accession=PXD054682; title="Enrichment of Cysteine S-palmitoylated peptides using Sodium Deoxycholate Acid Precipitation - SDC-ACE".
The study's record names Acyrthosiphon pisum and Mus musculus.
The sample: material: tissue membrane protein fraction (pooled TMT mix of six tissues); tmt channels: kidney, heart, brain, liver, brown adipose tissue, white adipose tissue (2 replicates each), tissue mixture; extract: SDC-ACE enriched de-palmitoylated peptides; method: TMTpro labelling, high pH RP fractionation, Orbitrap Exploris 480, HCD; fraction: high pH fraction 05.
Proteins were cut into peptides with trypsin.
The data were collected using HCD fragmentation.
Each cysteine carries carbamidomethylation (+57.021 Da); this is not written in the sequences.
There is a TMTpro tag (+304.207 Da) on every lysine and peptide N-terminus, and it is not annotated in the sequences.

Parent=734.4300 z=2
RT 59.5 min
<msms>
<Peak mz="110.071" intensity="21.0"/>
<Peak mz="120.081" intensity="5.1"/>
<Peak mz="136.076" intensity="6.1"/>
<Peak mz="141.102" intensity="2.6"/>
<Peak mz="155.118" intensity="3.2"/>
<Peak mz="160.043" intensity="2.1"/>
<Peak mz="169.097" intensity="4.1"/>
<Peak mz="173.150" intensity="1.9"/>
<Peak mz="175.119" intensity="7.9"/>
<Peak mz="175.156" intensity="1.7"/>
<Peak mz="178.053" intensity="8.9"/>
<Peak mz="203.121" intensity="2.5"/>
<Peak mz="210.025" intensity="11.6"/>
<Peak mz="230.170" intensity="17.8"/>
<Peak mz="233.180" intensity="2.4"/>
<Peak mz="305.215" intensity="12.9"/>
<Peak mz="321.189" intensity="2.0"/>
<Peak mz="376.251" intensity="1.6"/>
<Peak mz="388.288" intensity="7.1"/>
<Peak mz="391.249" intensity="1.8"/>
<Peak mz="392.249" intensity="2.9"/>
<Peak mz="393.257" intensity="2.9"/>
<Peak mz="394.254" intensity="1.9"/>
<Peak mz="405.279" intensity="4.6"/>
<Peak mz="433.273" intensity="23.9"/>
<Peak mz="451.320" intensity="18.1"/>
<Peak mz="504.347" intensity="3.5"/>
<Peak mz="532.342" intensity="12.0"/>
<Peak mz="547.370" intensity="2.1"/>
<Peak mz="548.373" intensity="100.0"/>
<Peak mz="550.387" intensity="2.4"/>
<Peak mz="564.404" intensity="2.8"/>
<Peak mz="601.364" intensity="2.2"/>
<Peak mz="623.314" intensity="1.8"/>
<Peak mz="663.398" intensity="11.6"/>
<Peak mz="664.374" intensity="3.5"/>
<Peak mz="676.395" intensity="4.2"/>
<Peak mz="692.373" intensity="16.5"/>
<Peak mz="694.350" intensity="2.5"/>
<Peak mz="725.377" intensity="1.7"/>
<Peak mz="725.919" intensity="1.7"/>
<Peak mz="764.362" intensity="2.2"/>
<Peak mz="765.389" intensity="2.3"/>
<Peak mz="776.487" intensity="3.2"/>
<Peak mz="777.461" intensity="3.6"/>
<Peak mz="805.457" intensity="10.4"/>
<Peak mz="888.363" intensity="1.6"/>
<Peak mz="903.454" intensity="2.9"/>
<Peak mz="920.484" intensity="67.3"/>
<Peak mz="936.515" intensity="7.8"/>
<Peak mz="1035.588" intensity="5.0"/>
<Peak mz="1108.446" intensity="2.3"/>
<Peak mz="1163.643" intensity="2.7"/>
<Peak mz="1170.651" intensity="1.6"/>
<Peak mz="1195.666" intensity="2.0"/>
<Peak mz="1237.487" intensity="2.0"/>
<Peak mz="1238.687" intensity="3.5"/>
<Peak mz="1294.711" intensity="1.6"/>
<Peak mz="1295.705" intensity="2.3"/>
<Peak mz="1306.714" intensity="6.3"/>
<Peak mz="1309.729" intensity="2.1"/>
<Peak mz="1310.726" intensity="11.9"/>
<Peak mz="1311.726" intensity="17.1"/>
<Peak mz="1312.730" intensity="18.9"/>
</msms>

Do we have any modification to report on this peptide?
Negative.

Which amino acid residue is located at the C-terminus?
Lysine, i.e. K.

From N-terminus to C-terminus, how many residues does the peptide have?
7 residues long.

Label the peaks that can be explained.
451.320 y1 +K; 548.373 y2 +P; 663.398 y3 +D; 776.487 y4 +I; 936.515 y5 +C; 1035.588 y6 +V; 433.273 b1 +Q; 532.342 b2 +V; 692.373 b3 +C; 805.457 b4 +I; 920.484 b5 +D; 903.454 b5-NH3; 405.279 a1; 504.347 a2; 664.374 a3; 777.461 a4; 725.919 precursor-NH3^2+; 305.215 whole tag

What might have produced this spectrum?
QVCIDPK
Est. probability: 0.99